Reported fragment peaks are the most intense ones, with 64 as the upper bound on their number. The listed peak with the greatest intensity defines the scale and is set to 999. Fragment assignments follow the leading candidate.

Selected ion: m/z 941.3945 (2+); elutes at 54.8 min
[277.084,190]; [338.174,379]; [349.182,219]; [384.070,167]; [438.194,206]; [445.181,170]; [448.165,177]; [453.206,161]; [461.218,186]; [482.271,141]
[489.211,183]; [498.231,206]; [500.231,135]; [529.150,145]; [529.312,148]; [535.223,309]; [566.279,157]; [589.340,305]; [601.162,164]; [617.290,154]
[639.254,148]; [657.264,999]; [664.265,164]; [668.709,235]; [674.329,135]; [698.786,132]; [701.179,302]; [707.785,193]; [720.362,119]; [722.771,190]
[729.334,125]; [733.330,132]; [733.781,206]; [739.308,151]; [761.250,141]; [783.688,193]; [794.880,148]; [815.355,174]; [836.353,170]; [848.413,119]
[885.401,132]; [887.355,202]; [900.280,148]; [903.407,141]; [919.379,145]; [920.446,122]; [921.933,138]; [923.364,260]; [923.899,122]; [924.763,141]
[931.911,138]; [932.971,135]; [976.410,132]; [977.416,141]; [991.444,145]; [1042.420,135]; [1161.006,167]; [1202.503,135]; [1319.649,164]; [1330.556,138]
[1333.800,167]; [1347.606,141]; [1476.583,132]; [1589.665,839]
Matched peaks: 657.264: y5, 1589.665: y13, 535.223: b4-H2O, 923.364: b7-H2O, 664.265: b5-H2O, 453.206: y3, 639.254: y5-H2O, 1476.583: y12
Ranking: {"EYLM(+15.99)EC(+57.02)VNGIGM(+15.99)DYR": "probable, 90%"}
Mods: oxidation on M4, carbamidomethylation on C6 and oxidation on M12
Intensity explained: 24%
Bond coverage: 4 of 14
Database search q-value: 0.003
Precursor neutral mass: 1880.774 Da
Residues whose order the peaks leave open: E1-Y2, M4-I10, G11-M12, D13-R15

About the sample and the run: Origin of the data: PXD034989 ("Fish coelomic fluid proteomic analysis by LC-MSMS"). Digest: trypsin. The instrument was timsTOF Pro.